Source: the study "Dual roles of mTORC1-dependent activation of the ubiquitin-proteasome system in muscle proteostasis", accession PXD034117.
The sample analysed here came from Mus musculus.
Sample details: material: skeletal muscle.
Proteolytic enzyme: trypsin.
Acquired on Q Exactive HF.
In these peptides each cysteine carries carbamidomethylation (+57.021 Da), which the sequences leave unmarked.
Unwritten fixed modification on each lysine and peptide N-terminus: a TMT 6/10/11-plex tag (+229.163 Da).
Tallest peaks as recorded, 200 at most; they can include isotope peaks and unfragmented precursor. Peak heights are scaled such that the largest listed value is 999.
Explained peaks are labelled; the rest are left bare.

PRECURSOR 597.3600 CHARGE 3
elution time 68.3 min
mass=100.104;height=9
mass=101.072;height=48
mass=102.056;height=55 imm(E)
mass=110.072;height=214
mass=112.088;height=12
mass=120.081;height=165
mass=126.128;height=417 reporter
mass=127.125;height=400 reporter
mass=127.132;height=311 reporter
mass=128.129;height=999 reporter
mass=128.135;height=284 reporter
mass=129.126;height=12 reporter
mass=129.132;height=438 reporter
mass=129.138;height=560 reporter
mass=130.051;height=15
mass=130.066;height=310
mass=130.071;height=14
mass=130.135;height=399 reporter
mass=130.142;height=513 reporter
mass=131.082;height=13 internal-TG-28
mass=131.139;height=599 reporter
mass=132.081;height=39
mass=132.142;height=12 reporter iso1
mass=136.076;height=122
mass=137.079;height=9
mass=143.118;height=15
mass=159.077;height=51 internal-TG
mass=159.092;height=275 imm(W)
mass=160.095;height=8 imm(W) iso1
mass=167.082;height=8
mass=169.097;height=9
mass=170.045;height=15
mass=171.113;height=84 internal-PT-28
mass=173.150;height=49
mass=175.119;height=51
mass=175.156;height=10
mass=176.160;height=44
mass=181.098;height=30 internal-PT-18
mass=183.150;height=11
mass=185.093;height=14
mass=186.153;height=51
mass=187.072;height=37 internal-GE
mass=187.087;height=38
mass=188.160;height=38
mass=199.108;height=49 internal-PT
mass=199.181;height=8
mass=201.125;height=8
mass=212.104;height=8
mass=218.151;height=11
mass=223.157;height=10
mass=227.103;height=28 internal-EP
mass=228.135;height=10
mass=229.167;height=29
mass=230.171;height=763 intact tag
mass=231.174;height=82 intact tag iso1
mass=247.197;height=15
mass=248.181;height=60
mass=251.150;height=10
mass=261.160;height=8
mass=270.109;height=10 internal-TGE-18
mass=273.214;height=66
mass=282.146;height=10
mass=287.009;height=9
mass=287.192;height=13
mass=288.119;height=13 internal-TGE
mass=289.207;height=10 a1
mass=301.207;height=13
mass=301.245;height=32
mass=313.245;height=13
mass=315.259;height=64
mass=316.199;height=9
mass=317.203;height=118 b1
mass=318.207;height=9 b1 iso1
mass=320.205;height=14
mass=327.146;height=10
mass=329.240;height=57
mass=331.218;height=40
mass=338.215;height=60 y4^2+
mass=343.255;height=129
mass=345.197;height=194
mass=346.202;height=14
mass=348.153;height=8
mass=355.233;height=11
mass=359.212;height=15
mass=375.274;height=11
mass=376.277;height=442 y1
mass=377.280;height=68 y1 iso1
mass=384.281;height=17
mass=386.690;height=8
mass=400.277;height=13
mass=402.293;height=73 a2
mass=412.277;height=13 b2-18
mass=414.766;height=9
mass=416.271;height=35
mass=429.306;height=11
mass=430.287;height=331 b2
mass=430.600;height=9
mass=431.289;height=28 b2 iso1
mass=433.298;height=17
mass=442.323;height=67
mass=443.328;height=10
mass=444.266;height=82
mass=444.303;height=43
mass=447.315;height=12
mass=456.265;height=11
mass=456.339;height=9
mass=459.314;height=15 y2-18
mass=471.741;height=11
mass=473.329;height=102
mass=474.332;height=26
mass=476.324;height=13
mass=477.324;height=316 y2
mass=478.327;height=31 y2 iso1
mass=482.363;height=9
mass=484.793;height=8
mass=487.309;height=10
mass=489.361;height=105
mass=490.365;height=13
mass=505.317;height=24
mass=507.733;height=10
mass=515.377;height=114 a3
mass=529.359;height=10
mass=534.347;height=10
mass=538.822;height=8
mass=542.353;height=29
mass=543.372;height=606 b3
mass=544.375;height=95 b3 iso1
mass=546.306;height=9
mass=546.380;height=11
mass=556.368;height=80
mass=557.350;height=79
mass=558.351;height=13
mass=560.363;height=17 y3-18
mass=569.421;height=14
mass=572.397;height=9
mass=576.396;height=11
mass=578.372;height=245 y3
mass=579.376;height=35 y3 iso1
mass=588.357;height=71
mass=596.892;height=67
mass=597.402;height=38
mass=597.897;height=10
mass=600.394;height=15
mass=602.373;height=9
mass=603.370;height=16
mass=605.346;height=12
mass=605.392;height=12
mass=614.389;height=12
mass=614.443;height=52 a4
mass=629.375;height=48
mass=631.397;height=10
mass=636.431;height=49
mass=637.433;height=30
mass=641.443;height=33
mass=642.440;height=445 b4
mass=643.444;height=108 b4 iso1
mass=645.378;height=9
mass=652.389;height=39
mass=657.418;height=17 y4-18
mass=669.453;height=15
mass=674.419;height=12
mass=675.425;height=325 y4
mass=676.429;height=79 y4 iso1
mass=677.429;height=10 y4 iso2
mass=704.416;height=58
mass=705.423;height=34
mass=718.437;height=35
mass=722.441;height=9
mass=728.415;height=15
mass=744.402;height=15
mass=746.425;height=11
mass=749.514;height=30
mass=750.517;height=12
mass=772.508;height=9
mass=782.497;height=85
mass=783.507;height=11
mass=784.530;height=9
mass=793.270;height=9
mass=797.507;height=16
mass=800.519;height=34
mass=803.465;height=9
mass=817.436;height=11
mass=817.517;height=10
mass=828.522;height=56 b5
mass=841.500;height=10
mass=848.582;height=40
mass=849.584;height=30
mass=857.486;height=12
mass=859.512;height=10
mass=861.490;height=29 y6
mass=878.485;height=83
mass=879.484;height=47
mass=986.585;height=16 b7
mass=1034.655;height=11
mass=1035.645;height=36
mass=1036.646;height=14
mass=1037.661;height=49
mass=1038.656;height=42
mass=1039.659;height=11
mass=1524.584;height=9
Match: SLLVWTGEPTTK
Chance of being right: 0.90
Competing matches: n/a
Mass error: +10.6 ppm | Matched intensity: 69% | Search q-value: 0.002 | Taxon: Mus musculus | Neutral mass: 1789.058 Da | Order not fixed by the main ion series: none